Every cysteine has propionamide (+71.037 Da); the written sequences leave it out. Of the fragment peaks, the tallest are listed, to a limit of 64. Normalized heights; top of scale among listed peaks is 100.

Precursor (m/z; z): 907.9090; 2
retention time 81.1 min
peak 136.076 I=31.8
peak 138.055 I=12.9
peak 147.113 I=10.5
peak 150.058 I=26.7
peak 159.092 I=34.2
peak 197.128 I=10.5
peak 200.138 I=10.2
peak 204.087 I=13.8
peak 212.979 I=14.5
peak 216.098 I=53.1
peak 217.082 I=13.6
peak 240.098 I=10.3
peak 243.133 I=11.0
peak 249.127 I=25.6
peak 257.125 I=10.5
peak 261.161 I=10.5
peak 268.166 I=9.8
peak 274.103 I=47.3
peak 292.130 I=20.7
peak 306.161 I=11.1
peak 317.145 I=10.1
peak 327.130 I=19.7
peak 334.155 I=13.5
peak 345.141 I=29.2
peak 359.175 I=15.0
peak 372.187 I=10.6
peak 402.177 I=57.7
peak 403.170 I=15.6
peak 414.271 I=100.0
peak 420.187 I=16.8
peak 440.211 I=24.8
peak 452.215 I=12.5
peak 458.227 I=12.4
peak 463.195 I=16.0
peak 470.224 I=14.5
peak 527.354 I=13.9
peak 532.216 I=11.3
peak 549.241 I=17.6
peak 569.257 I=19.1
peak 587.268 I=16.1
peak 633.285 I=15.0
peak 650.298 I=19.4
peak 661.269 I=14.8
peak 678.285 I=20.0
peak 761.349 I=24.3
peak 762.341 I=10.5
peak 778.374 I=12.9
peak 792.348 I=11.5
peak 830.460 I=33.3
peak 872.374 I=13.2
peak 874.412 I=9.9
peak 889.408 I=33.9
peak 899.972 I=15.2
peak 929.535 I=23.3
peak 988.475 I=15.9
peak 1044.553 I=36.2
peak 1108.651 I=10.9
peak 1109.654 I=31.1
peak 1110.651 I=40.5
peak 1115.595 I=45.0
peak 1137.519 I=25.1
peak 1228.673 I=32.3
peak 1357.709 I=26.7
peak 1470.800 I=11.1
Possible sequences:
* TNWFEPVGSEYQQVM [0.99]
PTMs: none
Formula: C82H115N19O26S
Monoisotopic mass: 1813.7981 Da
Share of listed intensity explained: 33%
Bond coverage: 7 of 14
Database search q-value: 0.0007
Protein's organism: Bos taurus
Observed mass: 1813.803 Da
Termini: one end was not made by the enzyme
Explained peaks: 150.058 y1; 249.127 y2; 1137.519 y10; 216.098 b2; 402.177 b3; 549.241 b4; 678.285 b5; 874.412 b7; 359.175 y3-H2O; 532.216 b4-NH3; 661.269 b5-NH3; 274.103 int(GSE); 420.187 int(YQQ); 463.195 int(WFE); 470.224 int(PVGSE); 633.285 int(PVGSEY); 136.076 Y immonium; 159.092 W immonium

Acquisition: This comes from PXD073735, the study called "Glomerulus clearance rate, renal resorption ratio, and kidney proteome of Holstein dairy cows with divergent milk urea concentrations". The biological source of the sample is Bos taurus. The proteins were cleaved with trypsin. Recorded on Q Exactive HF.